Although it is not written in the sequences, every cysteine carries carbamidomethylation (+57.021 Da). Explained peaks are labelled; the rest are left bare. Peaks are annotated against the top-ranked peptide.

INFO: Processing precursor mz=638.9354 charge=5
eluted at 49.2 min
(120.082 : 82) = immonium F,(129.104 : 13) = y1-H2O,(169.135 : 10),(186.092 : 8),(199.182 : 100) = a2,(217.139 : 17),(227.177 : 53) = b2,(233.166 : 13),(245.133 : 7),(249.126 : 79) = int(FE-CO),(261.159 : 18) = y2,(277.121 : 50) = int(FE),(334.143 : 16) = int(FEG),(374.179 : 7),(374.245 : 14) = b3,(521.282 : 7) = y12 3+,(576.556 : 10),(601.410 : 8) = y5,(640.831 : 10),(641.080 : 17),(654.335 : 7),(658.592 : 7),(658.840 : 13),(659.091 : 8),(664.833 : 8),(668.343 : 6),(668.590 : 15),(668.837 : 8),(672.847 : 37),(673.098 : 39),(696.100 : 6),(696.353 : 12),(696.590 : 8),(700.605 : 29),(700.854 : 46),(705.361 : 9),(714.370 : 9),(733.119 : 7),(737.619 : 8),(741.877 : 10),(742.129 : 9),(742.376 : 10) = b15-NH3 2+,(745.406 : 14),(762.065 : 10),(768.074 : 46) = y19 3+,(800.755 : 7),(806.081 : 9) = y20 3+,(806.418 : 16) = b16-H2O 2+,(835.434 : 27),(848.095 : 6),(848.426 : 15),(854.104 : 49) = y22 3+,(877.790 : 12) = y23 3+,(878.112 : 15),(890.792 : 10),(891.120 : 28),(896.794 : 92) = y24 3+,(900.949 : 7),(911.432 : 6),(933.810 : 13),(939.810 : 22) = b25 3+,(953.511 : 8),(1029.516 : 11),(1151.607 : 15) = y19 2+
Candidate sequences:
* LLFEGAGSNPGDKTLEDRFFEHEVKLNK 90%
Chemical formula: C143H220N38O45; Monoisotopic mass: 3189.6095 Da; Intensity explained: 55%; Backbone bonds with an ion: 11 of 27; From protein: V-type proton ATPase subunit d 1 (ATP6V0D1, P61421); Position in protein: 276-303; Taxon: Homo sapiens; Stretches of unproven order: G7-S8, P10-E16, D17-E23, V24-K25, N27-K28

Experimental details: This sample is of Homo sapiens origin. Cleaved with trypsin. Spectra were acquired by HCD fragmentation.